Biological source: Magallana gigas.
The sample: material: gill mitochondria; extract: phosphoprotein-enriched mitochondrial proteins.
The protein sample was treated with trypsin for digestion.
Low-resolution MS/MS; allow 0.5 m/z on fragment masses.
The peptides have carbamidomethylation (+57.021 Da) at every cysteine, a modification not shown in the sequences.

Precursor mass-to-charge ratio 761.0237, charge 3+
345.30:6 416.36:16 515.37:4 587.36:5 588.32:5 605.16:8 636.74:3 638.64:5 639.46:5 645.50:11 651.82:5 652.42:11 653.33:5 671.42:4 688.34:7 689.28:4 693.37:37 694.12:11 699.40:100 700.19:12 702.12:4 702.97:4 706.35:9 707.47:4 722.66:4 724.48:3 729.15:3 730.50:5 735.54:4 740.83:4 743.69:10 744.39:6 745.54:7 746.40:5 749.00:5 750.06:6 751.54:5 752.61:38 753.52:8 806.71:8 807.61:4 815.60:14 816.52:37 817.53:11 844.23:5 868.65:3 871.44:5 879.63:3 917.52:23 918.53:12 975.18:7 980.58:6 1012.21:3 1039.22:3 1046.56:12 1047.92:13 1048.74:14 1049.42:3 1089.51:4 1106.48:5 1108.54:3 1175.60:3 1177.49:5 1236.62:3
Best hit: GEPDFSKDEPAGATNLGYVGEK
Estimated probability: 0.90
Chemical formula: C99H149N25O37
Mass error: -2.3 ppm
Backbone bonds with an ion: 7 of 21
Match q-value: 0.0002
Organism: Magallana gigas
Observed mass: 2280.049 Da
Residues whose order the peaks leave open: G1-E2, P3-F5, S6-A11, G12-A13, N15-L16, G17-V19, G20-K22
Peaks accounted for:
345.30 6 ?
416.36 16 ?
515.37 4 ?
587.36 5 b11(2+)
588.32 5 ?
605.16 8 a6
636.74 3 ?
638.64 5 ?
639.46 5 ?
645.50 11 ?
651.82 5 ?
652.42 11 y6
653.33 5 y6 M+1
671.42 4 ?
688.34 7 ?
689.28 4 ?
693.37 37 ?
694.12 11 ?
699.40 100 y20(3+)
700.19 12 ?
702.12 4 ?
702.97 4 ?
706.35 9 ?
707.47 4 ?
722.66 4 ?
724.48 3 ?
729.15 3 ?
730.50 5 ?
735.54 4 ?
740.83 4 ?
743.69 10 ?
744.39 6 b7-17
745.54 7 ?
746.40 5 ?
749.00 5 ?
750.06 6 ?
751.54 5 ?
752.61 38 ?
753.52 8 ?
806.71 8 ?
807.61 4 ?
815.60 14 b16(2+)
816.52 37 ?
817.53 11 ?
844.23 5 ?
868.65 3 y17(2+)
871.44 5 ?
879.63 3 y8
917.52 23 ?
918.53 12 ?
975.18 7 b19(2+)
980.58 6 y9
1012.21 3 ?
1039.22 3 ?
1046.56 12 ?
1047.92 13 y20(2+)
1048.74 14 ?
1049.42 3 ?
1089.51 4 ?
1106.48 5 ?
1108.54 3 y11
1175.60 3 ?
1177.49 5 ?
1236.62 3 ?